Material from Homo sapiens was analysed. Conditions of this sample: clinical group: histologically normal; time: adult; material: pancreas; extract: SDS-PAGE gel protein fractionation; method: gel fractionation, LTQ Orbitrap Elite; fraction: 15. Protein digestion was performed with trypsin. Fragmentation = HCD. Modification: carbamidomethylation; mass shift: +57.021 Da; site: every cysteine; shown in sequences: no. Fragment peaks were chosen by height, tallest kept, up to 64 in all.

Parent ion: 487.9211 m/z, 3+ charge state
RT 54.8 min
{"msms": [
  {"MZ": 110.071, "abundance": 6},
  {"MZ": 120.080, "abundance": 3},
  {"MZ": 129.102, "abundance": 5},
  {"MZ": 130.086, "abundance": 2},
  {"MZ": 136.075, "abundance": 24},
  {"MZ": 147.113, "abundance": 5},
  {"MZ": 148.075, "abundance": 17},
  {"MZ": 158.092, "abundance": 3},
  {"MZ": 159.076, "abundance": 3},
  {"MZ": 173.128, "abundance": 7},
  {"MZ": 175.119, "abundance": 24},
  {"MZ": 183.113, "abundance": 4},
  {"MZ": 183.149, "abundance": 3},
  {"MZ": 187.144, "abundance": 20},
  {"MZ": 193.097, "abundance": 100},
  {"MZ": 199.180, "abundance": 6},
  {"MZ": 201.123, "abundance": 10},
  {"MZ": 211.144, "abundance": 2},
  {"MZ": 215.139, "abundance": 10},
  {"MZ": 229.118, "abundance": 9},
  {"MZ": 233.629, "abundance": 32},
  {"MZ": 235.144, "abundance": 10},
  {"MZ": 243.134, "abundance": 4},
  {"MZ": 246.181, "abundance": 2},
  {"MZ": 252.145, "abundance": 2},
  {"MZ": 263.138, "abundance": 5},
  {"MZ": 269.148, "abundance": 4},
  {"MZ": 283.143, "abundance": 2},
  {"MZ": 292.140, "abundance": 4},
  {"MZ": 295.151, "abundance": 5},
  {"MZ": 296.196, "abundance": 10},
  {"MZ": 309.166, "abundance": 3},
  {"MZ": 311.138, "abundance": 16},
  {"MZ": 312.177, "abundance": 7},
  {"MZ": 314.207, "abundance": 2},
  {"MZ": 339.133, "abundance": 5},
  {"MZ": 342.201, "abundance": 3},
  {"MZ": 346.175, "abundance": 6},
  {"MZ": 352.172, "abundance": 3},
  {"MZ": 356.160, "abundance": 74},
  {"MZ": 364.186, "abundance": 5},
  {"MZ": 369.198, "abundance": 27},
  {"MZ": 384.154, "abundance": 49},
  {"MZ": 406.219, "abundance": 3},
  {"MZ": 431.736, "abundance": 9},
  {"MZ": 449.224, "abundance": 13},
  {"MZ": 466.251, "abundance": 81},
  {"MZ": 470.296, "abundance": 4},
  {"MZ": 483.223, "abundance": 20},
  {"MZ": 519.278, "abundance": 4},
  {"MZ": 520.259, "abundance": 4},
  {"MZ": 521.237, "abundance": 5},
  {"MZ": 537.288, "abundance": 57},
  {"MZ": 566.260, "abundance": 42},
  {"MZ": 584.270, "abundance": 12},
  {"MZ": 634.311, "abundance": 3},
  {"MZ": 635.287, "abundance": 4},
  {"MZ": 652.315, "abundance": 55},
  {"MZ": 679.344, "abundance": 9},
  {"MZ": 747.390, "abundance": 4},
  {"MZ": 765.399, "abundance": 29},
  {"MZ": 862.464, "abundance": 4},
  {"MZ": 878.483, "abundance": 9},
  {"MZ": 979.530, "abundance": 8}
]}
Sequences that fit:
#1 [+43.0058]-YYITIIDAPGHR: 99%
Calculated monoisotopic mass: 1460.7412 Da; Intensity explained: 59%; Protein match: Elongation factor 1-alpha 2 (EEF1A2, Q05639); Protein positions: 85-96; Organism: Homo sapiens; Precursor neutral mass: 1460.741 Da; Order not shown by the fragments: Y1-I3
Peaks accounted for: 110.071 = immonium H, 136.075 = immonium Y, 158.092 = y1-NH3+, 175.119 = y1+, 187.144 = int IT-CO, 201.123 = int ID-CO, 215.139 = int IT, 229.118 = int ID, 233.629 = y4++, 269.148 = y5++, 292.140 = int PGH, 295.151 = y2-NH3+, 312.177 = y2+, 342.201 = int IID, 352.172 = y3-NH3+, 369.198 = y3+, 449.224 = y4-NH3+, 466.251 = y4+, 483.223 = b3+, 520.259 = y5-NH3+, 537.288 = y5+, 566.260 = b4-H2O+, 584.270 = b4+, 635.287 = y6-NH3+, 652.315 = y6+, 679.344 = b5-H2O+, 747.390 = y7-H2O+, 765.399 = y7+, 878.483 = y8+, 979.530 = y9+